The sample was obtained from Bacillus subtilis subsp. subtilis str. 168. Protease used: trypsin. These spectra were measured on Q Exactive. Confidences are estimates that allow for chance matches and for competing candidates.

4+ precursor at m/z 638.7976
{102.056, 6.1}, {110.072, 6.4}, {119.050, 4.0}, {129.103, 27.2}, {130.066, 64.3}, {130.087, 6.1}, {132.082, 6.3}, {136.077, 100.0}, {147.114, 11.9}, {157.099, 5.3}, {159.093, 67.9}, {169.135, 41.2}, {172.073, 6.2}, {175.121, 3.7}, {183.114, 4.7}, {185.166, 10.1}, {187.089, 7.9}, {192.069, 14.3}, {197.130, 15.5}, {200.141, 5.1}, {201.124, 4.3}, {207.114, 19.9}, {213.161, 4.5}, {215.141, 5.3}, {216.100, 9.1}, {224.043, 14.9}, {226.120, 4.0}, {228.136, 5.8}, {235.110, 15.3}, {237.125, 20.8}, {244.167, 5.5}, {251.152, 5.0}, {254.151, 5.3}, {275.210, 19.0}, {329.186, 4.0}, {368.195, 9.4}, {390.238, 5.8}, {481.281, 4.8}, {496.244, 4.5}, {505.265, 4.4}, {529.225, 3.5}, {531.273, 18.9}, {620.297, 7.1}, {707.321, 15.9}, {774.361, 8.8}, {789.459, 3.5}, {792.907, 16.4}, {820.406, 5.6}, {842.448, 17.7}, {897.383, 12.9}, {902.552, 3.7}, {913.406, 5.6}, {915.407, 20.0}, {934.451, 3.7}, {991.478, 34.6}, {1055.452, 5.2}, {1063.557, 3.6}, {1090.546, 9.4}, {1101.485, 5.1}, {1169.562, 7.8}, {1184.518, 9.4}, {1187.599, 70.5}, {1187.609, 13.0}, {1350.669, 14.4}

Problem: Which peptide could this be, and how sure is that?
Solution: LNGYHGDSAWTYPVGNISDDDKK (almost certain, 99%)

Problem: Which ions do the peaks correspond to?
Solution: imm. H 110.072, y1-H2O 129.103, y1-NH3 130.087, imm. Y 136.077, y1 147.114, internal VG 157.099, imm. W 159.093, internal PV-CO 169.135, internal NG 172.073, internal IS-H2O 183.114, internal PV 197.130, a2 200.141, internal IS 201.124, b2 228.136, internal PVG 254.151, y2 275.210, internal PVGN 368.195, y3 390.238, internal PVGNI 481.281, y9^2 496.244, y4 505.265, y5 620.297, y6 707.321, y7 820.406, b9 915.407, y8 934.451, y9 991.478, y10 1090.546, b10 1101.485, b11-H2O 1184.518, y11 1187.599, y12 1350.669

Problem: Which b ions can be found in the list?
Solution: b2, b9 and b10.

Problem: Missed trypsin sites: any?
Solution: missed=1; after K22.